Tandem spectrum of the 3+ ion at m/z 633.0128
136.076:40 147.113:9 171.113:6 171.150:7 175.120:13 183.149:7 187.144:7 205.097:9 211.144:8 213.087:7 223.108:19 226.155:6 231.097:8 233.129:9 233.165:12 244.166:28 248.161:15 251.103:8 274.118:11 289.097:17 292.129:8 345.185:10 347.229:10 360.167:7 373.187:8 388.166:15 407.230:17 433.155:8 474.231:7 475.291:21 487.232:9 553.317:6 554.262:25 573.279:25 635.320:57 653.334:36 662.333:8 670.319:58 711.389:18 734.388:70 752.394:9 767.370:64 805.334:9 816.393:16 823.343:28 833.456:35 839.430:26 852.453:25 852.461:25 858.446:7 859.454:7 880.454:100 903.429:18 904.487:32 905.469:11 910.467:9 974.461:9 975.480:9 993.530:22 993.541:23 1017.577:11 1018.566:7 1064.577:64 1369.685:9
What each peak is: 880.454 b8 | 734.388 y7 | 1064.577 b10 | 767.370 b7 | 670.319 b6 | 635.320 y6 | 833.456 y8 | 904.487 y9 | 852.461 a8 | 993.541 b9 | 475.291 y5 | 289.097 C(cam)GA internal | 248.161 y2 | 388.166 VC(cam)GA internal | 1017.577 y10 | 347.229 y3 | 147.113 y1 | 211.144 PI internal | 183.149 PI-CO internal | 213.087 PD internal | 171.113 AV internal
Peptide matches:
1. TAERPDPILAVVC(cam)GAVTK (99%)
Formula: C82H141N23O26S
Calculated monoisotopic mass: 1896.0139 Da
Intensity explained: 53%
Cleavages seen: 11 of 17
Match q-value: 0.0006
Source protein: Biotin carboxylase (SMACR_09567, A0A8S8ZG96)
Peptide ends: one end was not made by the enzyme

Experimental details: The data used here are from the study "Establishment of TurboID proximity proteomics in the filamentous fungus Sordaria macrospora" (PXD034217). The specimen is from Sordaria macrospora. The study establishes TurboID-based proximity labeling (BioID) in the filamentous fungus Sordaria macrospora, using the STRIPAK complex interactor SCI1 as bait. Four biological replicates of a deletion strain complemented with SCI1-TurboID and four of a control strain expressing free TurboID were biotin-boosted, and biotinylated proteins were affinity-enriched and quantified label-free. Sample details: material: mycelium; medium: Sordaria Westergaard's medium with 50 nM biotin and 40 mg/L arginine; time: 4 days growth; treatment: biotin boost 10 µM, 30 min; extract: biotin affinity purification (Strep-Tactin). Peptides were produced with trypsin as the protease. The instrument was Q Exactive HF. The peak lists were processed by MaxQuant, which moves fragments of known charge to their 1+ m/z.